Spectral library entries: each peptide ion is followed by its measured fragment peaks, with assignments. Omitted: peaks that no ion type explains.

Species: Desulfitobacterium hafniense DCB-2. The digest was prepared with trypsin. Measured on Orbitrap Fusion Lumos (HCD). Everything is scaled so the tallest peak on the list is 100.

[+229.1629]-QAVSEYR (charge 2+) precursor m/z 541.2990
744.413,53 "b5" | 726.402,13 "b5-H2O" | 724.366,27 "y6" | 716.418,23 "a5" | 653.328,10 "y5" | 615.370,38 "b4" | 597.359,11 "b4-H2O" | 554.260,7 "y4" | 532.786,6 "precursor-NH3²⁺" | 528.338,34 "b3"
500.343,7 "a3" | 429.269,42 "b2" | 401.273,9 "a2" | 358.231,33 "b1" | 338.184,100 "y2" | 330.236,16 "a1" | 321.157,24 "y2-NH3" | 230.171,46 "whole tag" | 217.083,7 "internal SE" | 175.120,65 "y1"
158.093,26 "y1-NH3" | 136.076,41 "imm(Y)" | 112.088,6 "imm(R-NH3)"
Match confidence: very strong, 99%

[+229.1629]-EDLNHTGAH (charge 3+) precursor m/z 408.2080
701.369,24 "b4" | 673.374,8 "a4" | 587.326,14 "b3" | 559.332,5 "a3" | 490.241,3 "b7-NH3²⁺" | 474.242,75 "b2" | 411.205,8 "b5-NH3²⁺" | 385.185,12 "y4" | 367.174,7 "y4-H2O" | 359.215,12 "b1"
331.219,7 "a1" | 284.137,11 "y3" | 261.626,3 "y5²⁺" | 252.620,5 "y5-H2O²⁺" | 252.110,3 "internal NH" | 239.115,4 "internal HT" | 230.171,9 "whole tag" | 227.115,8 "y2" | 159.077,3 "internal TG" | 156.077,74 "y1"
110.072,100 "imm(H)"
Match confidence: very strong, 99%

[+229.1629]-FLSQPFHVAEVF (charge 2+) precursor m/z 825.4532
1086.598,3 "b7" | 1058.604,3 "a7" | 949.538,100 "b6" | 932.511,3 "b6-NH3" | 921.544,31 "a6" | 802.470,9 "b5" | 705.417,100 "b4" | 693.378,5 "b10²⁺" | 687.406,13 "b4-H2O" | 677.422,13 "a4"
628.856,10 "b9²⁺" | 593.337,12 "b8²⁺" | 577.358,19 "b3" | 559.347,8 "b3-H2O" | 543.803,41 "b7²⁺" | 490.326,14 "b2" | 462.330,2 "a2" | 437.216,3 "internal HVAE" | 382.189,5 "internal PFH" | 377.241,11 "b1"
349.246,3 "a1" | 308.173,2 "internal HVA" | 300.157,4 "internal VAE" | 237.136,6 "internal HV" | 230.171,8 "whole tag" | 209.141,8 "internal HV-CO" | 171.114,3 "internal VA" | 110.072,61 "imm(H)"
Match confidence: very strong, 99%

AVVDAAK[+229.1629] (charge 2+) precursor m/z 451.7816
732.447,27 "y5" | 633.379,82 "y4" | 518.352,71 "y3" | 447.315,59 "y2" | 376.277,59 "y1" | 357.178,3 "internal VDAA" | 314.173,3 "internal VVD" | 286.141,10 "internal VDA" | 270.182,3 "b3" | 258.109,7 "internal DAA"
230.171,27 "whole tag" | 215.103,26 "internal VD" | 187.108,13 "internal VD-CO" | 187.072,6 "internal DA" | 171.113,56 "b2" | 159.077,5 "internal DA-CO" | 143.118,100 "a2"
Match confidence: very strong, 98%

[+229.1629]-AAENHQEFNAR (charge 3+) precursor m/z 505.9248
764.372,56 "y6" | 752.392,11 "b5" | 747.346,30 "y6-NH3" | 746.361,8 "y6-H2O" | 735.366,10 "b5-NH3" | 724.397,9 "a5" | 636.313,59 "y5" | 618.302,8 "y5-H2O" | 615.333,100 "b4" | 587.339,23 "a4"
501.290,61 "b3" | 473.295,15 "a3" | 440.730,9 "b6²⁺" | 432.217,7 "b6-NH3²⁺" | 376.700,20 "b5²⁺" | 372.247,24 "b2" | 360.201,10 "y3" | 343.174,10 "y3-NH3" | 301.209,16 "b1" | 273.214,7 "a1"
246.157,7 "y2" | 230.171,25 "whole tag" | 229.131,7 "y2-NH3" | 175.120,26 "y1" | 158.093,10 "y1-NH3" | 120.081,10 "imm(F)" | 110.072,94 "imm(H)" | 101.071,7 "imm(Q)"
Match confidence: very strong, 99%